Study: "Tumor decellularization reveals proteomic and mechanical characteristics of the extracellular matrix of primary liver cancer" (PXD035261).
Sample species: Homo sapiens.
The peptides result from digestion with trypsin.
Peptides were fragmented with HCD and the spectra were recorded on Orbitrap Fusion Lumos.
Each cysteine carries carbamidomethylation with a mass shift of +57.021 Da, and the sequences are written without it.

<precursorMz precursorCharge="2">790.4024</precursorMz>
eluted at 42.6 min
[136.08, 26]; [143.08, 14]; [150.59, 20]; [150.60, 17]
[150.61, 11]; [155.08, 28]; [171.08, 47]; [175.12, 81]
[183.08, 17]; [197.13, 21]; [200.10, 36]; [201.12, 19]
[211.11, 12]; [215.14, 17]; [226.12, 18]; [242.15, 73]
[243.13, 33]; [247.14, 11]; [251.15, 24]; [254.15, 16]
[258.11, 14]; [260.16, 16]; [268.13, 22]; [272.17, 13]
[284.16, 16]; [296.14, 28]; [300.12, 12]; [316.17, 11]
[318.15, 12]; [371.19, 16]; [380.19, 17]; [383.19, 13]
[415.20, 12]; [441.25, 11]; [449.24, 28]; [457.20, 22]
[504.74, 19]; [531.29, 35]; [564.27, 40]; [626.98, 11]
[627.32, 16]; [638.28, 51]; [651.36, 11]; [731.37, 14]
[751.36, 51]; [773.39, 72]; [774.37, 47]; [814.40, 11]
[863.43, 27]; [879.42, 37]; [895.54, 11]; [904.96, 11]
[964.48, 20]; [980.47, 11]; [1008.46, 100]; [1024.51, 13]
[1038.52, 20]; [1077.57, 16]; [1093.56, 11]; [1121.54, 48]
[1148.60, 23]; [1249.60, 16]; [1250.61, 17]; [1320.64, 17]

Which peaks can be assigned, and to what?
y2 +QI	260.16
b2 +LH	251.15
b3 +E	380.19
b5 +EE	638.28
b6 +I	751.36
b7 +Q	879.42
b8 +E	1008.46
b8++	504.74
b9 +L	1121.54
b10 +Q	1249.60
b11 +A	1320.64
y2-H2O	242.15
y2-NH3	243.13
y4-H2O	441.25
a8	980.47
a9	1093.56
int EIQ	371.19
b10 isotope	1250.61

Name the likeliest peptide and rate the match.
LHEEEIQELQAQI - almost certain